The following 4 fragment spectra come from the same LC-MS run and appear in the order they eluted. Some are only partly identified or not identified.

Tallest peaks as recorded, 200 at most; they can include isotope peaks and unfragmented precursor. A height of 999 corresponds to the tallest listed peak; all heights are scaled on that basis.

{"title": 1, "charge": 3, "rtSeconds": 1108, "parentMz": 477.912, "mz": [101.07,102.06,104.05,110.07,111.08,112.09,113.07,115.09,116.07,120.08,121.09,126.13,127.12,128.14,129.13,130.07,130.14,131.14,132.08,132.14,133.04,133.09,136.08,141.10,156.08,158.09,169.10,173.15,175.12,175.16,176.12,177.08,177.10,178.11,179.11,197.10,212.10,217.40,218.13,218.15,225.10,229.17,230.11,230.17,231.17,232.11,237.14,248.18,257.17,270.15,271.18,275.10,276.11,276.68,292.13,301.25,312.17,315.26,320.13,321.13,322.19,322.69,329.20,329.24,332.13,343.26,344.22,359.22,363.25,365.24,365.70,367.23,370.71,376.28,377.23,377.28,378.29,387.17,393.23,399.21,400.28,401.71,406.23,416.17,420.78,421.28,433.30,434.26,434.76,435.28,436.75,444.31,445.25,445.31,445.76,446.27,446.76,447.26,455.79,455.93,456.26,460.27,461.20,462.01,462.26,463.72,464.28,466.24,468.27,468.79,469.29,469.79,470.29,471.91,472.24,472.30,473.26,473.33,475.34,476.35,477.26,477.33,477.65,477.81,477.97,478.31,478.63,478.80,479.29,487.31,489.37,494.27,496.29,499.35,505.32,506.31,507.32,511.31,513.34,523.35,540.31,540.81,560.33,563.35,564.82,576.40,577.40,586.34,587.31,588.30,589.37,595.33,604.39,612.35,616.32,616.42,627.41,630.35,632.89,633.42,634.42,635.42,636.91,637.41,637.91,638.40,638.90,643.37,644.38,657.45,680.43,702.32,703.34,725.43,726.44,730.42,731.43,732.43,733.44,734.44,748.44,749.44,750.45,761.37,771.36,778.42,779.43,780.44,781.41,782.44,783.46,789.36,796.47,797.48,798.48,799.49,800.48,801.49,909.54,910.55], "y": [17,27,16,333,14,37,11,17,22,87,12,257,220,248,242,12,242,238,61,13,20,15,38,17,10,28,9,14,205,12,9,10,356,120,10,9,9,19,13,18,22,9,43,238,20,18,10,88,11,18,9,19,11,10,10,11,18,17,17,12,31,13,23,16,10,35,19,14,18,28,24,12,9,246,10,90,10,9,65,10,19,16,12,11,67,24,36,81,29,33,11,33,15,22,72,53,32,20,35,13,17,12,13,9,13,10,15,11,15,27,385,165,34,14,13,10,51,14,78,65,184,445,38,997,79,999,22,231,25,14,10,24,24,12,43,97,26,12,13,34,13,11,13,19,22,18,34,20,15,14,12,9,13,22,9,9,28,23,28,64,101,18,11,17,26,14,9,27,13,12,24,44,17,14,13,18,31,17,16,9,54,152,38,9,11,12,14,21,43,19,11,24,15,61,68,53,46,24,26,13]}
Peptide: [+229.1629]-NENN[+0.9840]SHAFIR
Conf.: 0.85
Other possibilities: [+229.1629]-NEN[+0.9840]NSHAFIR 0.10
Same sequence; the site is what is uncertain.
Molecular formula: C58[13C]4H95N18[15N]O20
Calculated mass: 1430.7105 Da
Precursor neutral mass: 1430.714 Da
Residues whose order the peaks leave open: F8-I9
Labelled peaks for the leading candidate:
110.07  H immonium
126.13  tag reporter
128.14  tag reporter
130.14  tag reporter
129.13  tag reporter
131.14  tag reporter
230.17  tag ion
127.12  tag reporter
175.12  y1
506.31  y4
120.08  F immonium
473.26  b2
702.32  b4
112.09  R-NH3 immonium
435.28  y3
322.19  y5++
158.09  y1-NH3
643.37  y5
102.06  E immonium
507.32  y4 iso1
789.36  b5
365.70  y6++
231.17  tag ion iso1
344.22  b1
445.25  a2
587.31  b3
471.91  precursor-H2O+++
111.08  H immonium iso1
472.24  precursor-NH3+++
132.14  tag reporter iso1
121.09  F immonium iso1
771.36  b5-H2O
463.72  b6++
761.37  a5
176.12  y1 iso1
271.18  y2-NH3

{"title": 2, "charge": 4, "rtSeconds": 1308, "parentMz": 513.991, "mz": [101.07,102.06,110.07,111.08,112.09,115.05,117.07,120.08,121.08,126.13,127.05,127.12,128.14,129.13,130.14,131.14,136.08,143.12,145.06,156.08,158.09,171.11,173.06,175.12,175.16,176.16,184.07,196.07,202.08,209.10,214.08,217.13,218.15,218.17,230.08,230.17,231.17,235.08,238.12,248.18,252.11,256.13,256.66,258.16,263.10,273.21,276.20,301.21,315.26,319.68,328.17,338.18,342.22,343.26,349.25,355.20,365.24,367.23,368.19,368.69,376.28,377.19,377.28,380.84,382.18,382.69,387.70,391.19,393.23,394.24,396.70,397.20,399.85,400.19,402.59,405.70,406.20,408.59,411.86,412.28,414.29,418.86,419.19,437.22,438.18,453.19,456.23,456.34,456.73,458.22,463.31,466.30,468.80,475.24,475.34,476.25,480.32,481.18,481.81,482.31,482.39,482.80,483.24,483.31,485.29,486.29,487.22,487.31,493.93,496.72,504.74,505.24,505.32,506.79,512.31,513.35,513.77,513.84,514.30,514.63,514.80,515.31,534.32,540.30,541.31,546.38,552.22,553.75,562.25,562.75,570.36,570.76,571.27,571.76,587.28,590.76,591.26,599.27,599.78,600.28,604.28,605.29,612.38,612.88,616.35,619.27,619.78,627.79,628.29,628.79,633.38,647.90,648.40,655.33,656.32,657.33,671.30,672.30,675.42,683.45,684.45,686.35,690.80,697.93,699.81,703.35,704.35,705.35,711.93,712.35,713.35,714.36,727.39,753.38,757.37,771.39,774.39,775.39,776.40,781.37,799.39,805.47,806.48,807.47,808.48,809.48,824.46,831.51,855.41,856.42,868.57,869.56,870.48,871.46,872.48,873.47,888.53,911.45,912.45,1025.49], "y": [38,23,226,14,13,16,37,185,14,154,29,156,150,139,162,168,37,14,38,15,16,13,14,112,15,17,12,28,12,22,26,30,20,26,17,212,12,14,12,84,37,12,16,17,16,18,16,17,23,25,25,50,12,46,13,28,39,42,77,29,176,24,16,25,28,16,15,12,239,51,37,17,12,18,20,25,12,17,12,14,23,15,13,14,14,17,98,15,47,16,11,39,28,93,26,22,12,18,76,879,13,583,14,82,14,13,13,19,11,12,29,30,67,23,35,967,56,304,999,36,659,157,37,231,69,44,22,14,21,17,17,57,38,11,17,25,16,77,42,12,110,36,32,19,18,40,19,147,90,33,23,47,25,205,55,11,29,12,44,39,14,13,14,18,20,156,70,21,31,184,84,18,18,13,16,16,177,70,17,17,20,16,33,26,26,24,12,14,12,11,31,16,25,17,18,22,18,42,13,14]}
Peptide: [+229.1629]-YFDGSGGNN[+0.9840]HAVEHYR
Conf.: 0.50
Other possibilities: [+229.1629]-YFDGSGGN[+0.9840]NHAVEHYR 0.45
Same sequence; the site is what is uncertain.
Precursor neutral mass: 2051.935 Da
Labelled peaks for the leading candidate:
393.23  b1
540.30  b2
110.07  H immonium
230.17  tag ion
655.33  b3
120.08  F immonium
712.35  b4
774.39  y6
131.14  tag reporter
130.14  tag reporter
127.12  tag reporter
703.35  y5
126.13  tag reporter
128.14  tag reporter
627.79  y11++
129.13  tag reporter
175.12  y1
604.28  y4
456.23  y7++
475.24  y3
628.29  y11++ iso1
713.35  b4 iso1
599.27  y10++
704.35  y5 iso1
775.39  y6 iso1
541.31  b2 iso1
570.76  y9++
394.24  b1 iso1
338.18  y2
456.73  y7++ iso1
599.78  y10++ iso1
911.45  y7
619.27  y11-NH3++
365.24  a1
571.27  y9++ iso1
145.06  internal GS
117.07  internal GS-CO
136.08  Y immonium
605.29  y4 iso1
512.31  a2
628.79  y11++ iso2
505.24  y8-H2O++ iso1
504.74  y8-H2O++
127.05  internal GS-H2O
671.30  y12++
590.76  y10-NH3++
380.84  y9+++
102.06  E immonium
209.10  internal HA
476.25  y3 iso1
705.35  y5 iso2
562.25  y9-NH3++
699.81  y13++
619.78  y11-NH3++ iso1
714.36  b4 iso2
776.40  y6 iso2
230.08  internal NN[+0.9840]
562.75  y9-NH3++ iso1
781.37  b5-H2O
263.10  internal FD
591.26  y10-NH3++ iso1
158.09  y1-NH3
757.37  y6-NH3
115.05  internal GG
458.22  y3-NH3
387.70  y6++
418.86  y11+++
121.08  F immonium iso1
111.08  H immonium iso1
143.12  internal AV-CO
438.18  internal NN[+0.9840]HA
690.80  y13-H2O++
437.22  internal HAVE
173.06  internal DG
112.09  R-NH3 immonium
912.45  y7 iso1
171.11  internal AV
419.19  y11+++ iso1
399.85  y10+++
238.12  y3++
231.17  tag ion iso1
202.08  internal GSG
184.07  internal GSG-H2O

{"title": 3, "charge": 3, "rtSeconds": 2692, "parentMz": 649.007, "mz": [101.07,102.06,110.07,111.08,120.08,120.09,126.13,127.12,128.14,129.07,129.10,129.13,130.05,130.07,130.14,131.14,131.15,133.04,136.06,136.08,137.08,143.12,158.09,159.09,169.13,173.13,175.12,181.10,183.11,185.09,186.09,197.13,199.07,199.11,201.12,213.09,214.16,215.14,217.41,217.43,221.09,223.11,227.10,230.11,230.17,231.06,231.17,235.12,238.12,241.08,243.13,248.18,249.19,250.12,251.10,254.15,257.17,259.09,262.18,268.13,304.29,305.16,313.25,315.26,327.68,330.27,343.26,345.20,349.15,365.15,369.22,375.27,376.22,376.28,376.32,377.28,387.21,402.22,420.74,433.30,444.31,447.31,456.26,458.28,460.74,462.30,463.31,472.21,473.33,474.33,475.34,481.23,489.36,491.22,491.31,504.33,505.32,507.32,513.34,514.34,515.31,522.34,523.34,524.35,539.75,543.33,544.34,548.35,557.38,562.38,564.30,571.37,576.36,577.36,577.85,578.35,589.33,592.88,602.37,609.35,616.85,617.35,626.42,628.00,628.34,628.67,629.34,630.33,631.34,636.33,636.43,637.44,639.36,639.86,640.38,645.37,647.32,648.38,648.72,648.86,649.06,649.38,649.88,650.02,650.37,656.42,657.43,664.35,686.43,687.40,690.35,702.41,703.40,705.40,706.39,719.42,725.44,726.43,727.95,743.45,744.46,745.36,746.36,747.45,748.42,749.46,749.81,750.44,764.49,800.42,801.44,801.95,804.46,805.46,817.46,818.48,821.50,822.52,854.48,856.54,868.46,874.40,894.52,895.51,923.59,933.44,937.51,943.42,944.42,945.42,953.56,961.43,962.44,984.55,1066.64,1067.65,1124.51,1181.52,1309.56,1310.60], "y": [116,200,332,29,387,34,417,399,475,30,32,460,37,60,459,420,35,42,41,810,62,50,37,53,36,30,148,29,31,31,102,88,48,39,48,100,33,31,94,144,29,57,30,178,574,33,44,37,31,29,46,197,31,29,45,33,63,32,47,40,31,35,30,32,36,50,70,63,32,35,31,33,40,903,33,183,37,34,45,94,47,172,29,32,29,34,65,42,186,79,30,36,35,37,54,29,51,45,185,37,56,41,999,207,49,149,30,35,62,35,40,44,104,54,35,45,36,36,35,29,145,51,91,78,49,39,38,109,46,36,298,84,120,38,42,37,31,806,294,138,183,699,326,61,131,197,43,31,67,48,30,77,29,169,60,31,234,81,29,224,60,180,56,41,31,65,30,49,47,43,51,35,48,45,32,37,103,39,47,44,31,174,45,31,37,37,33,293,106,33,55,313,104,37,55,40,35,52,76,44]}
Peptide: [+229.1629]-DGIDDESYGQIFK[+229.1629]
Conf.: 0.99
Other possibilities: none close
Molecular formula: C81[13C]8H135N17[15N]2O29
Calculated mass: 1943.9882 Da
Precursor neutral mass: 1943.999 Da
Residues whose order the peaks leave open: none
Labelled peaks:
523.34  y2
376.28  y1
136.08  Y immonium
230.17  tag ion
128.14  tag reporter
129.13  tag reporter
130.14  tag reporter
131.14  tag reporter
126.13  tag reporter
127.12  tag reporter
120.08  F immonium
961.43  b7
636.43  y3
943.42  b7-H2O
524.35  y2 iso1
102.06  E immonium
377.28  y1 iso1
745.36  b5
874.40  b6
101.07  Q immonium
630.33  b4
944.42  b7-H2O iso1
962.44  b7 iso1
821.50  y5
186.09  internal GQ
637.44  y3 iso1
1309.56  b10
345.20  b1
137.08  Y immonium iso1
223.11  internal SY-CO
746.36  b5 iso1
515.31  b3
1181.52  b9
262.18  y2++
764.49  y4
251.10  internal SY
231.17  tag ion iso1
747.45  y4-NH3
933.44  a7
158.09  internal GQ-CO
1124.51  b8
131.15  tag reporter
402.22  b2
231.06  internal DD
945.42  b7-H2O iso2
349.15  internal YGQ
221.09  internal YG

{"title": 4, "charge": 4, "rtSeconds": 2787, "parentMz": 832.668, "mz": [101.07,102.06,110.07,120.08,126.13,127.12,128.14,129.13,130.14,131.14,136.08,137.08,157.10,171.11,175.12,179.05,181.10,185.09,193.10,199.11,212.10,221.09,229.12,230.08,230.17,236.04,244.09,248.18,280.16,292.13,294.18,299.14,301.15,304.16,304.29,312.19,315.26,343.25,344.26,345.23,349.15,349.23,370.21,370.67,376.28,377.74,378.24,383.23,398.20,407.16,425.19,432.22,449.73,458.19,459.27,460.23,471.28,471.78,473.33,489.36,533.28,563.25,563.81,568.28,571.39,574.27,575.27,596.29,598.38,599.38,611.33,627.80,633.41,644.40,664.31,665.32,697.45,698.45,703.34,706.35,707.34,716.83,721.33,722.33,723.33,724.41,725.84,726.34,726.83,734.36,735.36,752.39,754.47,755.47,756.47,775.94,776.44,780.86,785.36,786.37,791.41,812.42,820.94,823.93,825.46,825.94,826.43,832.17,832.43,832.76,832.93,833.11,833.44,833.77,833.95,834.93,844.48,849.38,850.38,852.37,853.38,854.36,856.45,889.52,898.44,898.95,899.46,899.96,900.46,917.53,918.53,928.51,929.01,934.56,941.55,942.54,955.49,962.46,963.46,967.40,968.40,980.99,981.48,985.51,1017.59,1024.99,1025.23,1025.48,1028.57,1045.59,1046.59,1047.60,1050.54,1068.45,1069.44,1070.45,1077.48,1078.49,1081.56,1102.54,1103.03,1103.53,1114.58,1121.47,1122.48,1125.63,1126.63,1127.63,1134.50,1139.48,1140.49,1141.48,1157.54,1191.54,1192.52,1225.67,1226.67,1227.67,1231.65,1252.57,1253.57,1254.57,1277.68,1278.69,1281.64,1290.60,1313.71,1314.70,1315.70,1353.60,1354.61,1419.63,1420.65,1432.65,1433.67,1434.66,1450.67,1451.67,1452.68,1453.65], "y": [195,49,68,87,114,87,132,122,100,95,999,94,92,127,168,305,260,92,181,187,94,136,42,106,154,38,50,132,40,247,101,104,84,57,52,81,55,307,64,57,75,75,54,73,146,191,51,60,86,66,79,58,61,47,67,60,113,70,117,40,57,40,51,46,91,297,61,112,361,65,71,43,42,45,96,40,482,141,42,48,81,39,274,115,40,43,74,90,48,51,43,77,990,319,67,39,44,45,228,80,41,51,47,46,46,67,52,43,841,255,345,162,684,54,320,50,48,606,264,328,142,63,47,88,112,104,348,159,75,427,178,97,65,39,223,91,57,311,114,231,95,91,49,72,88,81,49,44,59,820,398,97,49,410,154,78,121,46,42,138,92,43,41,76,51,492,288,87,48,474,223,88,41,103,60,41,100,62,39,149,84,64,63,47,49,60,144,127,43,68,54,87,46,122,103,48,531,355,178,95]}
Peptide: [+229.1629]-DTSSNDIN[+0.9840]GGVEPTPSNVSTPSPSADLLGLR
Conf.: 0.98
Other possibilities: none close
Molecular formula: C136[13C]4H228N37[15N]O55
Calculated mass: 3326.6317 Da
Precursor neutral mass: 3326.643 Da
Residues whose order the peaks leave open: D1-S3, S4-N5, P13-V18, S24-D26, G29-L30
Labelled peaks:
849.38  b6
1125.63  y11
962.46  b7
1126.63  y11 iso1
850.38  b6 iso1
941.55  y9
175.12  y1
230.17  tag ion
1313.71  y13
128.14  tag reporter
129.13  tag reporter
1077.48  b8
963.46  b7 iso1
126.13  tag reporter
471.28  y9++
1191.54  b10
1226.67  y12
130.14  tag reporter
131.14  tag reporter
571.39  y5
127.12  tag reporter
1419.63  b12
471.78  y9++ iso1
1227.67  y12 iso1
1290.60  b11
1028.57  y10
345.23  y3
533.28  b3
734.36  b5
102.06  E immonium
706.35  a5
844.48  y8
1134.50  b9
735.36  b5 iso1
1231.65  y25-NH3++

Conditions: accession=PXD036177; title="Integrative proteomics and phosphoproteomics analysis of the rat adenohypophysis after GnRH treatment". Taxon: Rattus norvegicus. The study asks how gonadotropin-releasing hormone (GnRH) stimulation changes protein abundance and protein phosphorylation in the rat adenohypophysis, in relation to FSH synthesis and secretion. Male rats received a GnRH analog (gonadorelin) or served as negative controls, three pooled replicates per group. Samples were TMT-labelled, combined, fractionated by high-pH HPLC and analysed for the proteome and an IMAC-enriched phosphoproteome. Sample conditions: material: adenohypophysis; multiplexed conditions: negative control and GnRH (gonadorelin) treated. Proteins were cut into peptides with trypsin. Instrument: Q Exactive HF, HCD.